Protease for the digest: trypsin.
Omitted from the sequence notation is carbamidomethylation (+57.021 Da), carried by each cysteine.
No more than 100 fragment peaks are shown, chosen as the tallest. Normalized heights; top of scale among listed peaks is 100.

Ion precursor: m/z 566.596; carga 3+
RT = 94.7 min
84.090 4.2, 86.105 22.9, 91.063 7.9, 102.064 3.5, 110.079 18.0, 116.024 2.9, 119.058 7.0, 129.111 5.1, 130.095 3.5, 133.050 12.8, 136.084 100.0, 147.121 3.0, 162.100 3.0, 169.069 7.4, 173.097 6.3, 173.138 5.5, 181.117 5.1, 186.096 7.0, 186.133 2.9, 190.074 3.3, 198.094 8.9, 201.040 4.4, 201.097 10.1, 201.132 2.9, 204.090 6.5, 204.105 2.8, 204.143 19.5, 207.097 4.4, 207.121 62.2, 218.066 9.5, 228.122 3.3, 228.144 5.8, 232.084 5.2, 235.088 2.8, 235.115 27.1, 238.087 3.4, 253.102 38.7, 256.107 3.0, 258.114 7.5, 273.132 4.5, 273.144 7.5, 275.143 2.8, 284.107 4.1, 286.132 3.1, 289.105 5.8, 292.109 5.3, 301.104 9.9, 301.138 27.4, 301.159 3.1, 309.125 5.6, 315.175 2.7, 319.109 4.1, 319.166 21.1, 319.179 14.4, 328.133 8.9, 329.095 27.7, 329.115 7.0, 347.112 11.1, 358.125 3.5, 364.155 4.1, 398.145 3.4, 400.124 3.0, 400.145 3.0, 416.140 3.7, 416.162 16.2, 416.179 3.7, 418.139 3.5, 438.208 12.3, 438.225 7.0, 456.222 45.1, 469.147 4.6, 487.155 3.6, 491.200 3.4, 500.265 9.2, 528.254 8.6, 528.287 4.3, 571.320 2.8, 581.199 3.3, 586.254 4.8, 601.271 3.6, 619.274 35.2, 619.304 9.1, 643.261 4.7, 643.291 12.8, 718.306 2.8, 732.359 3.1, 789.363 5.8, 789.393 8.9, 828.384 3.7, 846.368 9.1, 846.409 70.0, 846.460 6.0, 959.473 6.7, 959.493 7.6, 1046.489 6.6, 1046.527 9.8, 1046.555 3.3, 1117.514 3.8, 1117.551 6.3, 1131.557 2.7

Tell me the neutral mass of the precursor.
1696.766 Da, from (m/z − 1.00728) × 3.

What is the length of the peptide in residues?
16 residues long.

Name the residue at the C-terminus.
That is lysine (K).

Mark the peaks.
301.138 -> y5-H2O^2, 319.109 -> internal CAS, 319.166 -> y3, 364.155 -> b3, 418.139 -> internal AEGC, 438.208 -> y4-H2O, 456.222 -> y4, 581.199 -> b5, 601.271 -> y5-H2O, 619.274 -> y5, 732.359 -> y6, 789.393 -> y7, 828.384 -> y8-H2O, 846.409 -> y8, 959.493 -> y9, 1046.527 -> y10, 1117.551 -> y11

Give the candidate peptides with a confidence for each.
YAEGCASLGGIYHDGK - 99%

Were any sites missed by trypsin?
No site was missed.

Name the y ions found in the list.
y3, y4, y5, y6, y7, y8, y9, y10 and y11.

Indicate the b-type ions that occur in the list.
b3 and b5.

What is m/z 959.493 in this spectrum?
m/z 959.493 = y9; the last 9 residues (LGGIYHDGK), charge 1+.